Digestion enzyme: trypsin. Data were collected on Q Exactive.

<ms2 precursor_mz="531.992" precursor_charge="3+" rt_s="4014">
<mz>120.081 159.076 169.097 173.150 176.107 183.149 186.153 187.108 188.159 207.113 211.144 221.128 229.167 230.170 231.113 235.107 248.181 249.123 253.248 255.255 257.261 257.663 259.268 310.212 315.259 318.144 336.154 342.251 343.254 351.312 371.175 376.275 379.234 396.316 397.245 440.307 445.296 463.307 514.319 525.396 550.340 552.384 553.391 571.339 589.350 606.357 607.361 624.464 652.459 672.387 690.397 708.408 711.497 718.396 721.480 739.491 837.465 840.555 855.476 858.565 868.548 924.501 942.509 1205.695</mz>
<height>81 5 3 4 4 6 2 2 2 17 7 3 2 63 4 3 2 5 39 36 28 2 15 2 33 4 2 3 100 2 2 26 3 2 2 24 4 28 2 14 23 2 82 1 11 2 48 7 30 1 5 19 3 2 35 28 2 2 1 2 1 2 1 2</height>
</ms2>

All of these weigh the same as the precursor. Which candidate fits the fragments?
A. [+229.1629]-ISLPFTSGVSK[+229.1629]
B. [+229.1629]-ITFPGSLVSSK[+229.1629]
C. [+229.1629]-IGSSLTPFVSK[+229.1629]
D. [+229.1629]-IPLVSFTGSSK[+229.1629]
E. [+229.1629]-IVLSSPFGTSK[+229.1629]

It's D: [+229.1629]-IPLVSFTGSSK[+229.1629]. Number of matched b and y ions: 3 for A, 4 for B, 3 for C, 12 for D and 3 for E.

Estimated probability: 0.99
Peaks accounted for: 120.081 -> imm. F; 159.076 -> internal-TG; 169.097 -> internal-VS-H2O; 183.149 -> internal-PL-CO; 187.108 -> internal-VS; 207.113 -> internal-SF-CO; 211.144 -> internal-PL; 221.128 -> internal-FT-CO; 230.170 -> intact tag; 231.113 -> internal-FT-H2O; 235.107 -> internal-SF; 249.123 -> internal-FT; 310.212 -> internal-PLV; 315.259 -> a1; 318.144 -> internal-SFT-H2O; 336.154 -> internal-SFT; 343.254 -> b1; 376.275 -> y1; 397.245 -> internal-PLVS; 440.307 -> b2; 445.296 -> y2-H2O; 463.307 -> y2; 525.396 -> a3; 550.340 -> y3; 553.391 -> b3; 589.350 -> y4-H2O; 607.361 -> y4; 624.464 -> a4; 652.459 -> b4; 690.397 -> y5-H2O; 708.408 -> y5; 711.497 -> a5; 721.480 -> b5-H2O; 739.491 -> b5; 837.465 -> y6-H2O; 855.476 -> y6; 868.548 -> b6-H2O; 924.501 -> y7-H2O; 942.509 -> y7